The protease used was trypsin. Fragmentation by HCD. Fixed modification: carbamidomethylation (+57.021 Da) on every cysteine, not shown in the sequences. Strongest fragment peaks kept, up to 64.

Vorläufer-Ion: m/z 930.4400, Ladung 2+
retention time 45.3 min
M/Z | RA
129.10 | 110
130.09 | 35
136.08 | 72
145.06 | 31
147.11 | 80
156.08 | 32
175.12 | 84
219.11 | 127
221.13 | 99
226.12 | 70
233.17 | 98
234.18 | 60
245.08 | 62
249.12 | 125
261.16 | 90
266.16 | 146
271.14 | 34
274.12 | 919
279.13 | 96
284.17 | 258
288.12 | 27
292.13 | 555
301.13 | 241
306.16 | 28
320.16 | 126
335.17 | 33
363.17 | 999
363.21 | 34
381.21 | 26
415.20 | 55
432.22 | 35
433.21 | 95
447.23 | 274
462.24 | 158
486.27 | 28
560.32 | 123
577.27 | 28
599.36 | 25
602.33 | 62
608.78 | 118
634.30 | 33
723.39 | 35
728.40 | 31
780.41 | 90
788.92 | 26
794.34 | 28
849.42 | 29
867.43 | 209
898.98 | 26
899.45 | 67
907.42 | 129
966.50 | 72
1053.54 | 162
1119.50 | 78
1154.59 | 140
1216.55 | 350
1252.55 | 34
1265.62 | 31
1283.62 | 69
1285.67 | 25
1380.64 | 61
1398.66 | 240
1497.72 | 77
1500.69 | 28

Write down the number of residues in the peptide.
Peptide length = 16 residues.

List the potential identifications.
[+43.0058]-TFAVDETSVSGYIYHK
ID confidence: 99%
Alternatives: none found

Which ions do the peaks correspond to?
y(1) (147.11), y(2) (284.17), y(3) (447.23), y(4) (560.32), y(5) (723.39), y(6) (780.41), y(7) (867.43), y(8) (966.50), y(9) (1053.54), y(10) (1154.59), y(11) (1283.62), y(12) (1398.66), y(13) (1497.72), b(1) (145.06), b(2) (292.13), b(3) (363.17), b(4) (462.24), b(5) (577.27), y(1)-18 (129.10), y(1)-17 (130.09), y(2)-18 (266.16), y(11)-18 (1265.62), y(12)-18 (1380.64), b(2)-18 (274.12), b(11)-18 (1119.50), a(3) (335.17), internal FA (219.11), internal DE (245.08), internal YH (301.13), internal FAVD (433.21), immonium Y (136.08)

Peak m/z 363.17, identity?
Ion: b(3). m/z: 363.17. Corresponds to the first 3 residues (TFA), charge 1+.

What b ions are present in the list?
b1, b2, b3, b4 and b5.

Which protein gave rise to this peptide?
Regulator of nonsense transcripts 1 (UPF1, Q92900), residues 440 to 455.

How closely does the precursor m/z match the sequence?
Against the calculated m/z of 930.4441, the error is -4.5 ppm.